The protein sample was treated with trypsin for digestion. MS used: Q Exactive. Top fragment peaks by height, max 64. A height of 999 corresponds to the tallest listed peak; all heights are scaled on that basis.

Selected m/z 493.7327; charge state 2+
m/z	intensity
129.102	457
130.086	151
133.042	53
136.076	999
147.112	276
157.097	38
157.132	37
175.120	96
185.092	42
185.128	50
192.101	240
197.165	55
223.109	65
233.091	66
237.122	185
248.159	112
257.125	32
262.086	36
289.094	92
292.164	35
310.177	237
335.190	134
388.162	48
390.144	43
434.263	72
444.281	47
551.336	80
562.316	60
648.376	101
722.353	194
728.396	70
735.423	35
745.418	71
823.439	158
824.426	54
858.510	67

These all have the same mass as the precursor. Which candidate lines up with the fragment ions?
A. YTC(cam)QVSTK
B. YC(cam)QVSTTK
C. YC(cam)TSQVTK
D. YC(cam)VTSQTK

The answer is YTC(cam)QVSTK, option A.

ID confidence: very high
Labelled peaks:
y1 147.11
y2 248.16
y3 335.19
y4 434.26
y5 562.32
y6 722.35
y1-H2O 129.10
y1-NH3 130.09
a2 237.12
int(TC(cam)) 262.09
int(C(cam)Q) 289.09
int(C(cam)QV) 388.16
int(TC(cam)Q) 390.14
immonium C(cam) 133.04
immonium Y 136.08